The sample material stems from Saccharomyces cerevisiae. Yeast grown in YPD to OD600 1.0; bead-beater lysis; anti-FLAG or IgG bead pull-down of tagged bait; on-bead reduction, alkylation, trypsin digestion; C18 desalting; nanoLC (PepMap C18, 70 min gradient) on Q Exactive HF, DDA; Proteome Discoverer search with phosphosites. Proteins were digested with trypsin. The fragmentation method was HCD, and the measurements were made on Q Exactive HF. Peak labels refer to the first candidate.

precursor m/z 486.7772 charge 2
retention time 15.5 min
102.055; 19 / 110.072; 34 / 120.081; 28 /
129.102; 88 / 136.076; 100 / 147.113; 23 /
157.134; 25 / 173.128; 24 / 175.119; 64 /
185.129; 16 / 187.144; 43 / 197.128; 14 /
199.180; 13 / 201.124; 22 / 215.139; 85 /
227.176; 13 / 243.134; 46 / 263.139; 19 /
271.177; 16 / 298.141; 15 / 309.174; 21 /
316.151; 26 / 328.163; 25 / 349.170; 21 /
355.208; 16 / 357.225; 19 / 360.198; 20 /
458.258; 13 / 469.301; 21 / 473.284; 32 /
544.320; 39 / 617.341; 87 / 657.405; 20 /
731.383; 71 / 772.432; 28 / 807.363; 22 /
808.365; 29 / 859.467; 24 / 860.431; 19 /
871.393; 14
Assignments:
173.13,a_2
175.12,y_1
201.12,b_2
298.14,b_3-H2O
316.15,b_3
360.20,y_4
473.28,y_5
544.32,y_6
657.41,y_7
772.43,y_8
859.47,y_9
Best hit: LSDLAIGGAR, 0.99
Elemental formula: C41H73N13O14
Monoisotopic mass: 971.5400 Da
Precursor mass error: -0.2 ppm
Intensity explained: 25%
Bonds covered: 7 of 9
Protein: 1,3-beta-glucan synthase component FKS1 (FKS1, P38631)
Precursor neutral mass: 971.540 Da
Specificity: one end was not made by the enzyme